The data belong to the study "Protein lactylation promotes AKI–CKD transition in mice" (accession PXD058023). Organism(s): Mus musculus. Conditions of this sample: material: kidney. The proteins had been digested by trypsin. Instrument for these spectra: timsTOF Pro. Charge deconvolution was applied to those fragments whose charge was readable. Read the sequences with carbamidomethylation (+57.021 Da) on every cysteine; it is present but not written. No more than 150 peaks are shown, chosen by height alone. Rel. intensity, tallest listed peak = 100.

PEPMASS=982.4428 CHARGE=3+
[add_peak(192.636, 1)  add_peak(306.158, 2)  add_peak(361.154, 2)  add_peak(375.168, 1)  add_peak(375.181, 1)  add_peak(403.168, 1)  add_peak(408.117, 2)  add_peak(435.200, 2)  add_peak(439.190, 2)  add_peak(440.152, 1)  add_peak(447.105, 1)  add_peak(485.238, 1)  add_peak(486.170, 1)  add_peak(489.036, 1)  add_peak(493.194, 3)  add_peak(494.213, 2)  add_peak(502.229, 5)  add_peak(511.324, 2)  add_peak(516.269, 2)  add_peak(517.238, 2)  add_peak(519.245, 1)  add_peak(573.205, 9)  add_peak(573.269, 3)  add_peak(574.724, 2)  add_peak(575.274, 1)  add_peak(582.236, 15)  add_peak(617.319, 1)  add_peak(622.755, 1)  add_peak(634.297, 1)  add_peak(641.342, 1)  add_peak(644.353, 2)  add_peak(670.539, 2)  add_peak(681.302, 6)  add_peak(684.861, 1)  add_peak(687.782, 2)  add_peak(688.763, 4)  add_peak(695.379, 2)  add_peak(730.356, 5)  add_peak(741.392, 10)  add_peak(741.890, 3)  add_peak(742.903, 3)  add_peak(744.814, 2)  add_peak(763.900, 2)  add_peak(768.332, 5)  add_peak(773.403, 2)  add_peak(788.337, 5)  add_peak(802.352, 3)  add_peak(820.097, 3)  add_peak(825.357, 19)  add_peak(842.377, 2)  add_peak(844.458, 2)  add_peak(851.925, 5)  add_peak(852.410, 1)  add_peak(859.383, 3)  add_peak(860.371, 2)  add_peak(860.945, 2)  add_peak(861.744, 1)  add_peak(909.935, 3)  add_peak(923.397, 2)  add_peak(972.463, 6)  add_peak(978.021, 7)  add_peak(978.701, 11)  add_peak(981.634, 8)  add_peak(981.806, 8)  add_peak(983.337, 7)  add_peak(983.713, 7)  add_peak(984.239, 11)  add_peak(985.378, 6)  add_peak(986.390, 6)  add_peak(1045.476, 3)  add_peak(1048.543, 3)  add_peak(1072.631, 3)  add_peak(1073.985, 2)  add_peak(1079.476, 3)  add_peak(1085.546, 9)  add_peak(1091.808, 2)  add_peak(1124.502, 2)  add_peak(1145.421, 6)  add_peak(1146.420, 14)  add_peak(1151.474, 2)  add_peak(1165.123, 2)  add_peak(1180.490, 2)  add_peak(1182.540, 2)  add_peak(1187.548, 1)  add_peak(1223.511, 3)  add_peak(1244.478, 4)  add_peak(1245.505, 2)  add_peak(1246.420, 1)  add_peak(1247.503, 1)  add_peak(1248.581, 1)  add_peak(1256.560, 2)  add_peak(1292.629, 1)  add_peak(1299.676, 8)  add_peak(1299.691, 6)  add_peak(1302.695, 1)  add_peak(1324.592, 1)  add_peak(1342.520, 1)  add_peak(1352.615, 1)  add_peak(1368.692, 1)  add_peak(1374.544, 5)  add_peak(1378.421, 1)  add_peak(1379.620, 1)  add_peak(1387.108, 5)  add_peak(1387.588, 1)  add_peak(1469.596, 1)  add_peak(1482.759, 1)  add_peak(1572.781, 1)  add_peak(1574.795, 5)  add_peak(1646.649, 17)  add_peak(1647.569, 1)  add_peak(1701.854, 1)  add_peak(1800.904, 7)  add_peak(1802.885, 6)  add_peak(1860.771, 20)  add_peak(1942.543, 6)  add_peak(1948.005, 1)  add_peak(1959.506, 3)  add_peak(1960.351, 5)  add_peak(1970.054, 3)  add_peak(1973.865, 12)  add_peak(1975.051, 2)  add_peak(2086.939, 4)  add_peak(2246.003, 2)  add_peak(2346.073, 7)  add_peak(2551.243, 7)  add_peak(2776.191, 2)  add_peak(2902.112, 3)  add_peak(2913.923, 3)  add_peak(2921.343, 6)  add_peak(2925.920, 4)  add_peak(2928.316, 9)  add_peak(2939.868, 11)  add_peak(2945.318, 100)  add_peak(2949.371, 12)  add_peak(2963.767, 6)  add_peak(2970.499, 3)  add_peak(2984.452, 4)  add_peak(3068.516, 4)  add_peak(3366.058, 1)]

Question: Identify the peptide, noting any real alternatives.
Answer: AVAGDASESALLK(+86.04)CIEVCCGSVM(+15.99)EMR 90%

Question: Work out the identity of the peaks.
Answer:
306.158 → y2
435.200 → y3
485.238 → b6
493.194 → y8^2+
502.229 → int(CIEV)
573.205 → y9^2+
582.236 → y4
622.755 → y10^2+
641.342 → b13-18^2+
681.302 → y5
730.356 → b14^2+
768.332 → y6
788.337 → b9
825.357 → y7
859.383 → b10
972.463 → b11
985.378 → y8
986.390 → y8 isotope
1079.476 → y17^2+
1085.546 → b12
1124.502 → b21-17^2+
1145.421 → y9
1180.490 → y10-64
1182.540 → b22^2+
1187.548 → y19^2+
1244.478 → y10
1299.676 → b13
1469.596 → y12-17
1572.781 → b15
1646.649 → y13
1701.854 → b16
1800.904 → b17
1860.771 → y14
1973.865 → y15
2086.939 → y16
2346.073 → b22-18
2945.318 → precursor

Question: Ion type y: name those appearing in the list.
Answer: y2, y3, y4, y5, y6, y7, y8, y9, y10, y13, y14, y15, y16, y17 and y19.